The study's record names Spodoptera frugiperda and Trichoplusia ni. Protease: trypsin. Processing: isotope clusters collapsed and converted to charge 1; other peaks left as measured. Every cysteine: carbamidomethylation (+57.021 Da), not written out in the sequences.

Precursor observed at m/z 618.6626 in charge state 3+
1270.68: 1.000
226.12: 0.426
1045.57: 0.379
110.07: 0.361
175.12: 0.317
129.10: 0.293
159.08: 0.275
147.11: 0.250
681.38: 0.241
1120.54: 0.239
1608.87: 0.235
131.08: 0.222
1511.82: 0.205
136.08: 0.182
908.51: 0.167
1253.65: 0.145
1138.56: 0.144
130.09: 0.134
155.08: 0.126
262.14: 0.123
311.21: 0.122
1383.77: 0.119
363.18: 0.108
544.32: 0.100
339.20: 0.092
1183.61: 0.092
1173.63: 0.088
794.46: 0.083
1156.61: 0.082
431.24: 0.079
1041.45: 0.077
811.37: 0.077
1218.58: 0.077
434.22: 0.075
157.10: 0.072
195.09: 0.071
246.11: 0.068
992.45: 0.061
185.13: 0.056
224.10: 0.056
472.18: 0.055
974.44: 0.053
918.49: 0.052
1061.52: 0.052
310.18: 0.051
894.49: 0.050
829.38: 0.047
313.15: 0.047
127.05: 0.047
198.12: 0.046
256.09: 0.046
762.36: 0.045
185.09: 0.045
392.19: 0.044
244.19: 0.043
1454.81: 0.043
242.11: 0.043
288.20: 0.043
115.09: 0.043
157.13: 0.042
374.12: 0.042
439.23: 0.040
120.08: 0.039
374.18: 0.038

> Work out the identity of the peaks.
[(110.07, "immonium H"), (131.08, "a2"), (155.08, "int(PG)"), (157.10, "int(SP-CO)"), (157.13, "int(AL-CO)"), (159.08, "b2"), (175.12, "y1"), (185.09, "int(SP)"), (185.13, "int(AL)"), (198.12, "int(PQ-CO)"), (224.10, "int(SPG-H2O)"), (226.12, "int(PQ)"), (242.11, "int(SPG)"), (246.11, "b3"), (313.15, "int(ASPG)"), (339.20, "int(LPQ)"), (431.24, "y3"), (544.32, "y4"), (681.38, "y5"), (794.46, "y6"), (908.51, "y7"), (1045.57, "y8"), (1156.61, "y9-NH3"), (1173.63, "y9"), (1253.65, "y10-NH3"), (1270.68, "y10"), (1383.77, "y11"), (1454.81, "y12"), (1511.82, "y13"), (1608.87, "y14")]

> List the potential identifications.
{"SASPGALPQHNLHLQQR": 0.99}

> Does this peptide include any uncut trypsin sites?
None.

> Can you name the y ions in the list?
y1, y3, y4, y5, y6, y7, y8, y9, y10, y11, y12, y13 and y14.

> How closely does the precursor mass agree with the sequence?
Taking 618.6625 as the calculated m/z, the error equals +0.2 ppm.

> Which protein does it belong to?
Catenin delta-2 isoform X1 (LOC118280737, A0A9R0DYY8, Spodoptera frugiperda), residues 165 to 181 (shared; other genes: 2).